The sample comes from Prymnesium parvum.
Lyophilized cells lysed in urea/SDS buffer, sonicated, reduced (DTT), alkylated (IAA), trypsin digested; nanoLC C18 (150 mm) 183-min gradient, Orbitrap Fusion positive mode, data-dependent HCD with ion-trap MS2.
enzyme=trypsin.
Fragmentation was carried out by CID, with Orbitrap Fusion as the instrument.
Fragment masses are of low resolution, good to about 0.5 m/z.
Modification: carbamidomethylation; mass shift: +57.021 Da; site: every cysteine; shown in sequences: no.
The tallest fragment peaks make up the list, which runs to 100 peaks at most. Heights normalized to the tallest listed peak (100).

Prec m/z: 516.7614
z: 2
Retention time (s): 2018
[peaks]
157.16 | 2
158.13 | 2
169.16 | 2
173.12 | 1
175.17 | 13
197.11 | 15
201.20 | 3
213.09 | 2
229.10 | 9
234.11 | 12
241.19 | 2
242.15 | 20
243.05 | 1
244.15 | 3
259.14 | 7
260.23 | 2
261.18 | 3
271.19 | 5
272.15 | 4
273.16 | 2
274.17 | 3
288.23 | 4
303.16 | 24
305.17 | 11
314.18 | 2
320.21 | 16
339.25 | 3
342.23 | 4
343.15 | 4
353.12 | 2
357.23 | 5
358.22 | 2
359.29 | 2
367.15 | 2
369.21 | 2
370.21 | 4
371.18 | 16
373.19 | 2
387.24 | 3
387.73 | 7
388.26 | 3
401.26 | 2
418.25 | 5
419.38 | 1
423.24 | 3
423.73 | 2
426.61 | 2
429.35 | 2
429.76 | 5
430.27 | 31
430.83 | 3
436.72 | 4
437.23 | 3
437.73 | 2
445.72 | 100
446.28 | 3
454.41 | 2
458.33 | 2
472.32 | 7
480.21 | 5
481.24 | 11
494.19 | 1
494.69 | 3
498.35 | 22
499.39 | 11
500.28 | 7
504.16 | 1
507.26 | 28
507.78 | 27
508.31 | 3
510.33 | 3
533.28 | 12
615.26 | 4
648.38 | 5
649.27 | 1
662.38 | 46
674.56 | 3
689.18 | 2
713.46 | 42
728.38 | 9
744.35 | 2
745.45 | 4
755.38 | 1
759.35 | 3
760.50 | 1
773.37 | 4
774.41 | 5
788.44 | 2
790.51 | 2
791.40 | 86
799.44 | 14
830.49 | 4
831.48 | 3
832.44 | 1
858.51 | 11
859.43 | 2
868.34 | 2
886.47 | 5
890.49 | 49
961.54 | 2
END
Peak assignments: [(234.11, "y2 +SK"), (305.17, "y3 +A"), (418.25, "y4 +L"), (533.28, "y5 +D"), (662.38, "y6 +E"), (791.40, "y7 +E"), (890.49, "y8 +V"), (445.72, "y8(2+)"), (481.24, "y9(2+) +A"), (242.15, "b3 +AAV"), (371.18, "b4 +E"), (500.28, "b5 +E"), (615.26, "b6 +D"), (728.38, "b7 +L"), (799.44, "b8 +A"), (886.47, "b9 +S"), (288.23, "y3-NH3"), (773.37, "y7-H2O"), (774.41, "y7-NH3"), (507.78, "p-H2O(2+)"), (419.38, "y4 isotope")]
Best candidate: AAVEEDLASK - 0.99
Modifications: none; Chemical formula: C43H73N11O18; Monoisotopic mass: 1031.5135 Da; Intensity explained: 52%; Cleavages seen: 9 of 9; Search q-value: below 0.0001; Source protein: PH domain-containing protein (AB1Y20_021745, A0AB34JLH7); Location: 460-469; Taxon: Prymnesium parvum; Precursor neutral mass: 1031.508 Da; Order not fixed by the main ion series: none